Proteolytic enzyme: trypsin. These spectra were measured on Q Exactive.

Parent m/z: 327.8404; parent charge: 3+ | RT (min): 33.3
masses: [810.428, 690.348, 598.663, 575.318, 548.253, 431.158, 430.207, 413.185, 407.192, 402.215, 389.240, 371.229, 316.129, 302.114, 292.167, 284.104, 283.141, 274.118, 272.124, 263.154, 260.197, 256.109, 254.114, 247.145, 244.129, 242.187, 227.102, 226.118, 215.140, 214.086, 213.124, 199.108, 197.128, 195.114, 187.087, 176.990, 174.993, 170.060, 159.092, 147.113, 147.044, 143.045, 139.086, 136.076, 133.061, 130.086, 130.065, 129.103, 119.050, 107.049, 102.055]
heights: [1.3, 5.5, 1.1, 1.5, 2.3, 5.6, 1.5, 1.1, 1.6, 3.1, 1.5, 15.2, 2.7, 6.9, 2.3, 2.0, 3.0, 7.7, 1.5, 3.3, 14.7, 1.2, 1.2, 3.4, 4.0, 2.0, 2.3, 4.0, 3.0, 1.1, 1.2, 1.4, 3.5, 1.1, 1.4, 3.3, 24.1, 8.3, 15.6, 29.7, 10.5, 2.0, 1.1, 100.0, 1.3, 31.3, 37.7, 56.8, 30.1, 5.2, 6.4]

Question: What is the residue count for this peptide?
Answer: Residue count: 7.

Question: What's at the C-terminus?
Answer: The residue is lysine (K).

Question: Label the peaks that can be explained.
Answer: imm(E) at 102.055, y1-H2O at 129.103, y1-NH3 at 130.086, imm(Y) at 136.076, y1 at 147.113, imm(W) at 159.092, y2-H2O at 242.187, internal KD at 244.129, y2 at 260.197, internal DW-CO at 274.118, b2 at 292.167, internal DW at 302.114, internal WE at 316.129, y3-H2O at 371.229, y3 at 389.240, b3 at 407.192, internal KDW at 430.207, internal DWE at 431.158, y4 at 575.318, y5 at 690.348

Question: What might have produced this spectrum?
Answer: YKDWELK
ID confidence: near certain
Could also be: -

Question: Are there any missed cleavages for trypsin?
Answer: The peptide has 1, after K2.

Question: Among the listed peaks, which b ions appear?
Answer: b2 and b3.

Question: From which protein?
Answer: Chaperone protein HtpG (htpG, A0AAE6M825, Treponema phagedenis), residues 488 to 494; number of other genes with the same peptide: 1.

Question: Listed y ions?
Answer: y1, y2, y3, y4 and y5.